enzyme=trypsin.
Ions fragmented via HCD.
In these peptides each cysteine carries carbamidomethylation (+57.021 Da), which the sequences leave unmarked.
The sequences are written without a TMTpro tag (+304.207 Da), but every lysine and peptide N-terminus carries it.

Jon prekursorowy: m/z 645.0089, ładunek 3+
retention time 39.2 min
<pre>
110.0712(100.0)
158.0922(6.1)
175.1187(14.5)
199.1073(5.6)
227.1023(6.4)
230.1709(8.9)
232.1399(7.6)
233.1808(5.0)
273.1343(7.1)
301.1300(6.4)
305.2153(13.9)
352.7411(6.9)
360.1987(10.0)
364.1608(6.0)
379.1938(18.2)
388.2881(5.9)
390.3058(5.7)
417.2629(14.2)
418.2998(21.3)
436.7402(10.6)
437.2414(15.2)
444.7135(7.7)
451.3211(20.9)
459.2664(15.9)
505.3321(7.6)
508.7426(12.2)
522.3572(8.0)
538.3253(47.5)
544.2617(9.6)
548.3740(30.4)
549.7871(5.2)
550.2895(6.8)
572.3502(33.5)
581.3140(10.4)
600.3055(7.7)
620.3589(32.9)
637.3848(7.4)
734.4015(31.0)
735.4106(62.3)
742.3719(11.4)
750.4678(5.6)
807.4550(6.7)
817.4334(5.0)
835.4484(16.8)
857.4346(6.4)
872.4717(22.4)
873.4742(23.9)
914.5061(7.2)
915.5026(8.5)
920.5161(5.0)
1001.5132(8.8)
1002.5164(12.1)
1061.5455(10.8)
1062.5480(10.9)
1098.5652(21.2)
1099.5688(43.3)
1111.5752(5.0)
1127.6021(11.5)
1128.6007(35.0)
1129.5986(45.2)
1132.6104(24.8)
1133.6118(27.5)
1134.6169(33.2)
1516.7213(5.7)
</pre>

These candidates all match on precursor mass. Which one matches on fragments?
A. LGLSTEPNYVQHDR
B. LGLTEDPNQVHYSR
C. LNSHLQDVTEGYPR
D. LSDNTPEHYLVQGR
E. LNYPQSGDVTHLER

D fits best. Ion types: b and y; matched: 2 for A, 2 for B, 2 for C, 18 for D and 3 for E.

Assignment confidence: near certain, 99%
Fragment annotation: 175.1187 y1+, 232.1399 y2+, 360.1987 y3+, 459.2664 y4+, 572.3502 y5+, 735.4106 y6+, 872.4717 y7+, 436.7402 y7++, 1001.5132 y8+, 1098.5652 y9+, 549.7871 y9++, 600.3055 y10++, 418.2998 b1+, 505.3321 b2+, 620.3589 b3+, 734.4015 b4+, 835.4484 b5+, 1061.5455 b7+, 158.0922 y1-NH3+, 817.4334 b5-H2O+, 390.3058 a1+, 807.4550 a5+, 199.1073 internal TP, 227.1023 internal PE, 273.1343 internal HY-CO, 301.1300 internal HY, 364.1608 internal PEH, 110.0712 immonium H, 305.2153 intact tag, 550.2895 y9++ isotope, 873.4742 y7+ isotope, 1062.5480 b7+ isotope